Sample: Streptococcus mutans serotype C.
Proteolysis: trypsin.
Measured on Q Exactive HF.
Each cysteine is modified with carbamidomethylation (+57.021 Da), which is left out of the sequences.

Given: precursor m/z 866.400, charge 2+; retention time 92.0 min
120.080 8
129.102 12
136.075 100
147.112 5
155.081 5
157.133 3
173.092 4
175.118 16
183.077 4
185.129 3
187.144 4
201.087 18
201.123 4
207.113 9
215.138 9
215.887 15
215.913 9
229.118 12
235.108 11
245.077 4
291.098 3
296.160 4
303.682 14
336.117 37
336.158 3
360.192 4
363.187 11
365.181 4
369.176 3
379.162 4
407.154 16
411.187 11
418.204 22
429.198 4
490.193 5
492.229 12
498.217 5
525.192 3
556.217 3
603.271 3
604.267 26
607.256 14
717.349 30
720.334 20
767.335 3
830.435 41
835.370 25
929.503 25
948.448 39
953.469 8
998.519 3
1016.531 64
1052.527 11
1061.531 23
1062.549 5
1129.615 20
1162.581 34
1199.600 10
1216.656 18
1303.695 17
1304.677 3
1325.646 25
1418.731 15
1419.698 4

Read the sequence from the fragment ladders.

From precursor m/z 866.400 and charge 2+, the neutral mass comes to 1730.785 Da.

The y series is read from the C-terminus and starts from water plus a proton (19.018):
y1 147.112: +128.094 = K
y3 363.187: +216.075 = possibly D + T, or E + S (order not shown)
y4 492.229: +129.042 = E
y5 607.256: +115.027 = D
y6 720.334: +113.078 = L/I
y7 835.370: +115.036 = D
y8 948.448: +113.078 = L/I
y9 1061.531: +113.083 = L/I
y10 1162.581: +101.050 = T
y11 1325.646: +163.065 = Y
Difference between MH+ and the last y ion: 406.15 = an open gap

b series, N-terminal end first, starting from the mass of a proton (1.007):
b? 336.117: +335.110 = an open gap
b? 407.154: +71.037 = A

What the steps support is {335.110}AYTLLDLDE{216.075}K; they leave the rest open. L = Leu or Ile.

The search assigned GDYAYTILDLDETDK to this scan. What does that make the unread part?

- GDY: calculated 335.112, observed 335.110
- TD: calculated 216.075, observed 216.075
Whole peptide: calculated 1730.789 Da, measured 1730.785.

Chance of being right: 99%
Annotation:
136.075	immonium Y
948.448	y8
336.117	b3
1162.581	y10
835.370	y7
1325.646	y11
1061.531	y9
720.334	y6
407.154	b4
607.256	y5
492.229	y4
129.102	y1-H2O
363.187	y3
147.112	y1
379.162	a4
Probable second peptide in the scan: EALDSSLSVIIADNER/2 at m/z 866.44, with y1 175.118, b2 201.087, y3 418.204, b4 429.198, y5 604.267, y6 717.349, y7 830.435, y8 929.503, y9 1016.531, y10 1129.615, y11 1216.656